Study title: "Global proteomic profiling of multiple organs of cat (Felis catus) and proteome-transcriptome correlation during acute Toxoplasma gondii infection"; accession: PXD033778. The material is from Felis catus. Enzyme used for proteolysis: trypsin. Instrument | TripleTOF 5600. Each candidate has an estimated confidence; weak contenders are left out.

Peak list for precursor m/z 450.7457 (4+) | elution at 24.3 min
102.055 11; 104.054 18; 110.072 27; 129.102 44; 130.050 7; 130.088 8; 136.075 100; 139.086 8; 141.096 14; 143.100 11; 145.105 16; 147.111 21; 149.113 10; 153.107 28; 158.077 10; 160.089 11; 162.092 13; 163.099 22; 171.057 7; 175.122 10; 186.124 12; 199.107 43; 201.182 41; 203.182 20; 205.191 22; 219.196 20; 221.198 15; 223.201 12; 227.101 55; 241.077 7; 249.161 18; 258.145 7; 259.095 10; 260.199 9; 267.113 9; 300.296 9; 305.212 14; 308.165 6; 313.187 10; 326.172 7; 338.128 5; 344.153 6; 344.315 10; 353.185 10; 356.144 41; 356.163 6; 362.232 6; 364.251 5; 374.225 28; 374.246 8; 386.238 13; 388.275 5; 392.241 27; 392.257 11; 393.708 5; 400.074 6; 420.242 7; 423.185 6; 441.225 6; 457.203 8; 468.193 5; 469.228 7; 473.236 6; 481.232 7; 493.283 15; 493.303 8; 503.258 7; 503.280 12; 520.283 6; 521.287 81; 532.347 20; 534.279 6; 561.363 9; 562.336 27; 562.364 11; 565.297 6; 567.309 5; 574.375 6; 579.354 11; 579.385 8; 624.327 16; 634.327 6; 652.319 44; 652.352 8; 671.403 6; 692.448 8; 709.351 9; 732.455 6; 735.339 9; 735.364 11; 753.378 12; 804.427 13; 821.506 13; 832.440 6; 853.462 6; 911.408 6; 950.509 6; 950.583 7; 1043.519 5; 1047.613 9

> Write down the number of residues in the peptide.
It contains 10 residues.

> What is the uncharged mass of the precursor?
1798.954 Da; that is (m/z − 1.00728) times 4.

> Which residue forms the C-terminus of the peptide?
That is lysine (K).

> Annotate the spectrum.
mz,ion
521.287,b2
652.319,b3
392.241,b1
104.054,imm. M
624.327,a3
493.283,a2
305.212,tag ion
821.506,y4
753.378,b4
503.280,b2-18
102.055,imm. E
735.364,b4-18
561.363,y2-18
1047.613,y6
692.448,y3
579.385,y2
634.327,b3-18
364.251,a1

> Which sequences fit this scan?
#1 [iTRAQ8plex]-SEMTPEELQK[iTRAQ8plex] (firm)

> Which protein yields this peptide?
Small nuclear ribonucleoprotein Sm D2 (SNRPD2, A0ABI8AJU5), residues 9 to 18.